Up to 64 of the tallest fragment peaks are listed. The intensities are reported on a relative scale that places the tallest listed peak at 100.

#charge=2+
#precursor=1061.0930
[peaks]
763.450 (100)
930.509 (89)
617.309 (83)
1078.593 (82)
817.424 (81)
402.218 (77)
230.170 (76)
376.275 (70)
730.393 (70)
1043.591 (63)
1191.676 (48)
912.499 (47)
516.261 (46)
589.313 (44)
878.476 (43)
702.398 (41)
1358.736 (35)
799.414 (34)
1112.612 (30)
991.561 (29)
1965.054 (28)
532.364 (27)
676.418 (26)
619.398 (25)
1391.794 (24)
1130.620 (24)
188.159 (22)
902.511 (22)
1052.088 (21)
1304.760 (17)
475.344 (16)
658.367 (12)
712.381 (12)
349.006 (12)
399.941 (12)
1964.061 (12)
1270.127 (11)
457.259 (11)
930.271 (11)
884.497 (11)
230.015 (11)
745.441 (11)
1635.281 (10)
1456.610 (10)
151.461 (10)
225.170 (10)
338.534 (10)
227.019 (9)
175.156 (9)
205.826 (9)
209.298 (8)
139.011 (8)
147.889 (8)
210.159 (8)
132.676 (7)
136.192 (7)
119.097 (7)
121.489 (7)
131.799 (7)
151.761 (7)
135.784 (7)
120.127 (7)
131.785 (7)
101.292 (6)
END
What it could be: {"[+229.1629]-GDNTISLISIDSGSGVK[+229.1629]": "99%"}
Chemical formula: C85[13C]8H159N21[15N]2O32 | Error: -0.8 ppm | Explained intensity: 81% | Bonds covered: 15 of 16 | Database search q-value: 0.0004 | Protein match: Hydroxylysine kinase (Hykk, Q5U5V2) | Residues: 106-122 | Species: Mus musculus
Peak identities:
y1: 376.28
y2: 475.34
y3: 532.36
y4: 619.40
y5: 676.42
y6: 763.45
y7: 878.48
y8: 991.56
y9: 1078.59
y10: 1191.68
y11: 1304.76
y12: 1391.79
b2: 402.22
b3: 516.26
b4: 617.31
b5: 730.39
b6: 817.42
b7: 930.51
b8: 1043.59
b9: 1130.62
b11: 1358.74
y6-18: 745.44
b5-18: 712.38
b6-18: 799.41
b7-18: 912.50
b9-18: 1112.61
a4: 589.31
a5: 702.40
a7: 902.51
precursor-18^2: 1052.09
whole tag: 230.17

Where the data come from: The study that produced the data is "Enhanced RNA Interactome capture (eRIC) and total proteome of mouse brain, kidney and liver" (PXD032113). Taxonomy: Mus musculus. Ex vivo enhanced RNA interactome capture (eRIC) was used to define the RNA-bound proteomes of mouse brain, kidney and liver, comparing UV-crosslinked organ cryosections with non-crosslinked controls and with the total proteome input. Organ cryosections UV-crosslinked (254 nm) or not, lysed, poly(A) RNPs captured on LNA2.T beads and RNase-eluted; SP3 digestion, TMT10plex labelling, high-pH fractionation; nano-LC C18 on Orbitrap Fusion Lumos, positive DDA. The digesting enzyme was trypsin. The mass spectrometer used for acquisition was Orbitrap Fusion Lumos.